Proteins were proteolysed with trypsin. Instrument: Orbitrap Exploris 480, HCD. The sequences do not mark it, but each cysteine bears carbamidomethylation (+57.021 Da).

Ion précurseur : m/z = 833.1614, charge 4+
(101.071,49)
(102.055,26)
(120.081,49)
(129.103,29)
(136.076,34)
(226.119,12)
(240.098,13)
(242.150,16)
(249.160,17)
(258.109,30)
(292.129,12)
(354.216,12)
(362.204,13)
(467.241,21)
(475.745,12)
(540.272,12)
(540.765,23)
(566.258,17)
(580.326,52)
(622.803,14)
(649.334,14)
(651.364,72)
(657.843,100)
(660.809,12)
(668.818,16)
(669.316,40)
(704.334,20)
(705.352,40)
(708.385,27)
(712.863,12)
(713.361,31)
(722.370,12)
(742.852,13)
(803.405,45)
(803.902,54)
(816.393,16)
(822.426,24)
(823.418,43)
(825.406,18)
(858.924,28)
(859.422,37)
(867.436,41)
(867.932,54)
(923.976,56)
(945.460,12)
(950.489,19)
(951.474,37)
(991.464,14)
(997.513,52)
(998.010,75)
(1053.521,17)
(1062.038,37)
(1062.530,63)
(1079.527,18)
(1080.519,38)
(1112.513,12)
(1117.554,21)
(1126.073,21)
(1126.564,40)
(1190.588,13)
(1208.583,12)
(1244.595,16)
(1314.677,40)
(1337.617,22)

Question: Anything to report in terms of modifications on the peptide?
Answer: The answer is no.

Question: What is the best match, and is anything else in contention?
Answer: RFYLAGNQEQEFLQYQPQKQQGGTQSQK - very strong, 99%

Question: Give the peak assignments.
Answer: 362.20 y3, 705.35 y7, 1314.68 y12, 657.84 y12(2+), 803.41 y14(2+), 867.44 y15(2+), 923.98 y16(2+), 997.51 y17(2+), 1062.04 y18(2+), 1126.07 y19(2+), 1190.59 y20(2+), 467.24 b3, 580.33 b4, 651.36 b5, 708.39 b6, 822.43 b7, 950.49 b8, 475.75 b8(2+), 1079.53 b9, 540.27 b9(2+), 668.82 b11(2+), 129.10 y1-H2O, 816.39 y8-NH3, 649.33 y12-NH3(2+), 712.86 y13-H2O(2+), 713.36 y13-NH3(2+), 858.92 y15-NH3(2+), 1053.52 y18-NH3(2+), 1117.55 y19-NH3(2+), 226.12 QP internal, 240.10 QE-H2O internal, 242.15 LQ internal, 258.11 QE internal, 292.13 QY internal, 354.22 PQK internal, 101.07 Q immonium, 102.06 E immonium, 120.08 F immonium, 136.08 Y immonium, 803.90 y14(2+) iso1, 859.42 y15-NH3(2+) iso1, 867.93 y15(2+) iso1, 998.01 y17(2+) iso1

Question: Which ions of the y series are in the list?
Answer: y3, y7, y12, y14, y15, y16, y17, y18, y19 and y20.

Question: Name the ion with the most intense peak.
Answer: Identity of m/z 657.843: y12(2+) - the last 12 residues (PQKQQGGTQSQK), charge 2+.

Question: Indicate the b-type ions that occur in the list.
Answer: b3, b4, b5, b6, b7, b8, b9 and b11.